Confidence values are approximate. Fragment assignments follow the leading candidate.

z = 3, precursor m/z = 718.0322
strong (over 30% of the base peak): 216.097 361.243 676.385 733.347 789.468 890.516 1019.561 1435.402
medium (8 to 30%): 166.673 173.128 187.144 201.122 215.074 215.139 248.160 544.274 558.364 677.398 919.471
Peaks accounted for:
248.160  y2
361.243  y3
676.385  y6
789.468  y7
890.516  y8
1019.561  y9
216.097  b2
544.274  b5
173.128  int SL-CO
187.144  int LT-CO
201.122  int SL
215.139  int LT
Best match: NTSQLTQC[Carbamidomethyl]SLETLSEVLTK, probable
Modifications: carbamidomethylation on C8; Precursor mass error: +0.9 ppm; Backbone bonds with an ion: 8 of 18; Taxon: Homo sapiens; Order not shown by the fragments: N1-T2, S3-L5, T6-L10, S14-V16, T18-K19

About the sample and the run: Source species: Homo sapiens. Conditions of this sample: strain: K562; treatment: none (nuclear proteome); extract: nuclear extract, FASP digest; method: label-free, SAX fractionation; fraction: SAX pH 5. Proteolytic enzyme: trypsin. Method used for fragmentation: HCD.